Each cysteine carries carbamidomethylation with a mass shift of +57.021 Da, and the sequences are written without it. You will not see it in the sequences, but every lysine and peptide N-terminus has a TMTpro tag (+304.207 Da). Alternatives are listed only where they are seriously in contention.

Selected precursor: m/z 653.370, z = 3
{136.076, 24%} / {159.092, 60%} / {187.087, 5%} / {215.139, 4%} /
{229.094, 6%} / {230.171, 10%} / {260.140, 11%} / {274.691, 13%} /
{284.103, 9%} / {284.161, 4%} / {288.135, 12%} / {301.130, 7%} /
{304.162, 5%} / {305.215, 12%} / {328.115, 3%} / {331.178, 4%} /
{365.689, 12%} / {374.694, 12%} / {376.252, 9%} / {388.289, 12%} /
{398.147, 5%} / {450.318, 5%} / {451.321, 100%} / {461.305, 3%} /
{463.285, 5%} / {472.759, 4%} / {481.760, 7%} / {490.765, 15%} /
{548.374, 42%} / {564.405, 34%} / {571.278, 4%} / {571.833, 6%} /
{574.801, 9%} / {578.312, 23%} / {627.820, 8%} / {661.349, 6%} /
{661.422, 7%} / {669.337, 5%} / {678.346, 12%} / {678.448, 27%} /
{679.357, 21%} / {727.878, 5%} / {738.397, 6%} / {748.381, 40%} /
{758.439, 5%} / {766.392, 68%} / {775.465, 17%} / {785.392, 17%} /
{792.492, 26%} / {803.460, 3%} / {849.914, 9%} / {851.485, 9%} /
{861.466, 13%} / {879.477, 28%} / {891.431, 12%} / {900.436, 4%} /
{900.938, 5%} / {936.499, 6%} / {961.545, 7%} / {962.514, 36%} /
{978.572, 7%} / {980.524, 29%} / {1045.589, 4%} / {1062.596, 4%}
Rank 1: ASDTSITWNNLK
Confidence: near certain, 99%
Modifications: only the fixed ones | Molecular formula: C74[13C]14H142N18[15N]4O27 | Calculated mass: 1957.0766 Da | Share of listed intensity explained: 67% | Bond coverage: 11 of 11
Assignments:
y1	451.321
b5	766.392
immonium W	159.092
b5-H2O	748.381
b7-H2O	962.514
y2	564.405
b7	980.524
b6	879.477
y3	678.448
y4	792.492
b3	578.312
b4	679.357
y4-NH3	775.465
b6-H2O	861.466
tag ion	305.215
internal TW	288.135
internal TW-CO	260.140
b1	376.252
a6	851.485
y3-NH3	661.422
y5-NH3	961.545
y5	978.572
internal WN	301.130
b4-H2O	661.349
a5	738.397
internal NN	229.094
b2	463.285
internal IT	215.139
y6-NH3	1062.596

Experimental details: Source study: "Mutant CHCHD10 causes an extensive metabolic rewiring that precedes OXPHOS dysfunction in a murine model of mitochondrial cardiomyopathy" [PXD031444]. The sample comes from Mus musculus. Experimental condition: material: heart. Proteins were digested with trypsin. Fragmentation was carried out by HCD, with Orbitrap Fusion Lumos as the instrument.